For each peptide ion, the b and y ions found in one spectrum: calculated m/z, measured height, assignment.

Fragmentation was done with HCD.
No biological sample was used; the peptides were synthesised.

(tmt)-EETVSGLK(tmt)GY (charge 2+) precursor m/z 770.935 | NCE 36
{182.081, 4} = y1
{359.213, 65} = b1
{488.255, 88} = b2
{589.303, 87} = b3
{596.361, 62} = y3
{651.887, 50} = b8++
{680.398, 24} = b9++
{688.371, 69} = b4
{709.445, 21} = y4
{766.466, 50} = y5
{775.404, 53} = b5
{832.425, 63} = b6
{853.498, 100} = y6
{945.509, 53} = b7
{952.567, 33} = y7
{1053.614, 38} = y8
{1182.657, 32} = y9

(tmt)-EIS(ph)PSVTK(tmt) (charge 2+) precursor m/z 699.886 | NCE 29
{359.213, 36} = b1
{376.276, 25} = y1
{472.297, 18} = b2
{477.323, 21} = y2
{576.392, 6} = y3
{639.295, 3} = b3
{663.424, 4} = y4
{760.477, 100} = y5
{927.475, 2} = y6
{1040.559, 3} = y7

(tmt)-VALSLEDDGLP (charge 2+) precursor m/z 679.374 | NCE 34
{116.071, 60} = y1
{229.155, 4} = y2
{329.239, 6} = b1
{400.276, 9} = b2
{513.360, 27} = b3
{600.392, 38} = b4
{713.476, 39} = b5
{842.518, 23} = b6
{957.545, 12} = b7
{1072.572, 14} = b8
{1129.594, 100} = b9
{1242.678, 23} = b10

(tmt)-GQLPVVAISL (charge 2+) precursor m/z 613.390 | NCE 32
{132.102, 5} = y1
{219.134, 29} = y2
{332.218, 4} = y3
{415.250, 5} = b2
{528.334, 39} = b3
{625.387, 2} = b4
{724.456, 100} = b5
{823.524, 34} = b6
{894.561, 75} = b7
{1007.645, 9} = b8

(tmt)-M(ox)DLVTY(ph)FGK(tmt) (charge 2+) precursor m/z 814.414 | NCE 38
{376.276, 73} = y1
{377.206, 23} = b1
{433.297, 100} = y2
{462.725, 2} = y5++
{492.233, 62} = b2
{580.366, 81} = y3
{605.317, 31} = b3
{704.385, 26} = b4
{823.395, 47} = y4
{924.443, 75} = y5
{1023.511, 40} = y6
{1048.462, 2} = b6
{1136.595, 39} = y7
{1195.531, 3} = b7
{1251.622, 20} = y8

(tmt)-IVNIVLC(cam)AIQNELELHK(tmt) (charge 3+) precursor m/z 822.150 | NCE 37
{257.171, 27} = y2++
{313.713, 10} = y3++
{343.254, 27} = b1
{376.276, 94} = y1
{378.234, 4} = y4++
{434.776, 11} = y5++
{442.323, 14} = b2
{499.298, 3} = y6++
{513.335, 96} = y2
{556.366, 45} = b3
{620.348, 4} = y8++
{626.419, 50} = y3
{669.450, 89} = b4
{676.890, 6} = y9++
{755.461, 42} = y4
{768.518, 100} = b5
{868.545, 33} = y5
{881.602, 64} = b6
{997.588, 15} = y6
{1041.633, 34} = b7
{1111.631, 37} = y7
{1112.670, 56} = b8
{1225.754, 22} = b9
{1239.689, 19} = y8
{1352.774, 9} = y9
{1583.841, 3} = y11

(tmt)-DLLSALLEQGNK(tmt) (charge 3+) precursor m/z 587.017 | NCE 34
{245.663, 1} = y2++
{338.203, 6} = y4++
{345.197, 2} = b1
{376.276, 24} = y1
{402.724, 1} = y5++
{458.281, 5} = b2
{459.266, 2} = y6++
{490.319, 26} = y2
{547.340, 93} = y3
{571.365, 11} = b3
{658.397, 30} = b4
{675.399, 43} = y4
{729.434, 92} = b5
{804.441, 31} = y5
{842.518, 100} = b6
{917.525, 6} = y6
{955.603, 20} = b7
{1084.645, 10} = b8

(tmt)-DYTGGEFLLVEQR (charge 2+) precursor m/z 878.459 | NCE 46
{175.119, 72} = y1
{303.178, 62} = y2
{345.197, 96} = b1
{432.220, 6} = y3
{508.260, 22} = b2
{531.289, 6} = y4
{609.308, 15} = b3
{644.373, 7} = y5
{666.330, 12} = b4
{723.351, 36} = b5
{852.394, 100} = b6
{904.525, 8} = y7
{999.462, 45} = b7
{1112.546, 13} = b8

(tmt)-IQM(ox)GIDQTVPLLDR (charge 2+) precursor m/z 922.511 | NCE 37
{175.119, 100} = y1
{290.146, 9} = y2
{343.254, 77} = b1
{403.230, 7} = y3
{471.313, 53} = b2
{516.314, 3} = y4
{613.367, 52} = y5
{618.348, 4} = b3
{675.370, 5} = b4
{712.435, 15} = y6
{788.454, 6} = b5
{813.483, 11} = y7
{903.481, 8} = b6
{941.541, 60} = y8
{1031.539, 3} = b7
{1056.568, 12} = y9
{1132.587, 5} = b8
{1169.652, 4} = y10
{1226.674, 19} = y11
{1231.655, 4} = b9

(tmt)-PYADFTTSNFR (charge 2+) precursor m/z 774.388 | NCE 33
{175.119, 44} = y1
{322.187, 12} = y2
{327.223, 3} = b1
{436.230, 5} = y3
{490.286, 30} = b2
{523.262, 10} = y4
{561.323, 20} = b3
{624.310, 9} = y5
{676.350, 100} = b4
{725.358, 10} = y6
{823.419, 26} = b5
{872.426, 94} = y7
{924.466, 18} = b6
{987.453, 17} = y8
{1025.514, 7} = b7
{1058.490, 16} = y9
{1112.546, 5} = b8
{1221.553, 12} = y10
{1226.589, 11} = b9

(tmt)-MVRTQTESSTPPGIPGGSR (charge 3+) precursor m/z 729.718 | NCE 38
{175.119, 26} = y1
{237.127, 7} = y5++
{262.151, 2} = y2
{308.694, 6} = b3++
{319.172, 3} = y3
{359.218, 5} = b4++
{361.211, 9} = b1
{370.706, 26} = y8++
{376.194, 6} = y4
{419.233, 100} = y9++
{423.247, 5} = b5++
{460.279, 10} = b2
{469.756, 2} = y10++
{473.247, 86} = y5
{473.771, 6} = b6++
{538.292, 27} = b7++
{581.808, 19} = b8++
{586.331, 6} = y6
{625.324, 33} = b9++
{643.352, 23} = y7
{675.848, 52} = b10++
{717.428, 2} = b4
{740.405, 90} = y8
{772.901, 2} = b12++
{801.411, 24} = b13++
{837.458, 90} = y9
{857.953, 8} = b14++
{913.971, 3} = y18++
{938.505, 9} = y10
{1007.017, 5} = b18++
{1025.537, 7} = y11
{1075.577, 3} = b7
{1112.569, 9} = y12
{1241.612, 2} = y13
{1249.641, 3} = b9
{1342.660, 2} = y14
{1350.688, 12} = b10